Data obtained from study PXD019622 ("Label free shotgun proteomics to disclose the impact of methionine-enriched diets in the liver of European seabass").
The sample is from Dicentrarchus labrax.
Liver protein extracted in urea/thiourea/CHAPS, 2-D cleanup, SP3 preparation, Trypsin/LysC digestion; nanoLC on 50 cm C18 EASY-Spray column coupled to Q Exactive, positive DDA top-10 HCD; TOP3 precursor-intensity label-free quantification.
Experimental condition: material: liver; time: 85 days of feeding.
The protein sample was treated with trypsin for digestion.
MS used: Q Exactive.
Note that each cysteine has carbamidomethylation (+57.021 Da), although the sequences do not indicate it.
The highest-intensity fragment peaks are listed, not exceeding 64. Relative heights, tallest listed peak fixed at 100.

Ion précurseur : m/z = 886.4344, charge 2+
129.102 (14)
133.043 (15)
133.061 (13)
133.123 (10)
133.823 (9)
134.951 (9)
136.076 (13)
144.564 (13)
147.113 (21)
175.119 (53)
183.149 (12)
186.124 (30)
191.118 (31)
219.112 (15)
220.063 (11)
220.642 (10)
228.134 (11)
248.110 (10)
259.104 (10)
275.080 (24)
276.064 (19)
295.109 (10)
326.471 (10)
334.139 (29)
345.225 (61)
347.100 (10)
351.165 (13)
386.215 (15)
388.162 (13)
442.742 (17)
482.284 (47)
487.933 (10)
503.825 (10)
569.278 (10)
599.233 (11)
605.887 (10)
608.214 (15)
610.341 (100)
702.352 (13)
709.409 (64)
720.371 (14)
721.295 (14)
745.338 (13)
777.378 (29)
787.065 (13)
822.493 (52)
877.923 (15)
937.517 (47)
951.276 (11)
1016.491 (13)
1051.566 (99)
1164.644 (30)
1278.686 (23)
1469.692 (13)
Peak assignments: [(610.341, "y5"), (1051.566, "y9"), (709.409, "y6"), (345.225, "y3"), (175.119, "y1"), (822.493, "y7"), (482.284, "y4"), (937.517, "y8"), (191.118, "a2"), (1164.644, "y10"), (777.378, "y13(2+)"), (334.139, "b3"), (275.080, "int. CN"), (1278.686, "y11"), (276.064, "int. DC"), (608.214, "b5"), (133.043, "imm C(cam)"), (877.923, "prec-NH3(2+)"), (219.112, "b2"), (721.295, "b6"), (388.162, "int. CNL"), (228.134, "int. NL"), (347.100, "int. ADC")]
Candidates:
1. FADCNLNDLVQHGLR - near certain, 99%
Modifications: only the fixed ones
Formula: C75H118N24O24S
Monoisotopic mass: 1770.8472 Da
Intensity explained: 67%
Bond coverage: 12 of 14
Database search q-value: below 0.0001
Protein: Proteasome subunit alpha type (psma1, A0A8C4F3R5)
Location: 183-197
Organism: Dicentrarchus labrax
Order not shown by the fragments: F1-A2, G13-L14